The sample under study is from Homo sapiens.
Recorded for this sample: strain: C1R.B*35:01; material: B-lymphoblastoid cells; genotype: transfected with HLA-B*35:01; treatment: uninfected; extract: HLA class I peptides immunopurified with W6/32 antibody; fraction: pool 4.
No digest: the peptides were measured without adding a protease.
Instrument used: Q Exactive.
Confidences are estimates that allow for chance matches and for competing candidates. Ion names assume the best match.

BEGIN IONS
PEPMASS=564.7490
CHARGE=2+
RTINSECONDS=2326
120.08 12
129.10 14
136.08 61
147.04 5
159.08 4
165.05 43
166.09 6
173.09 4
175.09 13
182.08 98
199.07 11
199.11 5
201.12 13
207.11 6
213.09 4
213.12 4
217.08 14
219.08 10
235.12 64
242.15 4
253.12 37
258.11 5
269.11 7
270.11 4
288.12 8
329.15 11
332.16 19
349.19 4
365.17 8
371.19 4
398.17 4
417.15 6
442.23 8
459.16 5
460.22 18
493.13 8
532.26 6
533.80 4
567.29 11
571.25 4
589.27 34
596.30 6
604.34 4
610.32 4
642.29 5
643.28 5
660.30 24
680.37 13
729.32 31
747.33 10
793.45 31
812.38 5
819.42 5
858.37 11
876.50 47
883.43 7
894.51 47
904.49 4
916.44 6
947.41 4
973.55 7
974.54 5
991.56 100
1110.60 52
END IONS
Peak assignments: 182.08 y1 +Y; 253.12 y2 +A; 219.08 b2 +M[Oxidation]A; 332.16 b3 +L; 460.22 b4 +Q; 589.27 b5 +E; 660.30 b6 +A; 747.33 b7 +S; 947.41 b9 +EA; 571.25 b5-H2O; 596.30 b6-CH4SO; 642.29 b6-H2O; 643.28 b6-NH3; 729.32 b7-H2O; 812.38 b8-CH4SO; 858.37 b8-H2O; 270.11 EAS-H2O internal; 288.12 EAS internal; 329.15 QEA internal; 371.19 LQE internal; 136.08 Y immonium
Sequences that fit:
* M[Oxidation]ALQEASEAY [99%]
Calculated monoisotopic mass: 1127.4805 Da | Bond coverage: 8 of 9 | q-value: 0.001 | Organism: Homo sapiens | Observed mass: 1127.483 Da | Order not shown by the fragments: M1-A2
Probable second peptide in the scan: HPTLIQRTY [z=2] - 235.12 b2; 567.29 y4; 680.37 y5; 793.45 y6; 894.51 y7; 991.56 y8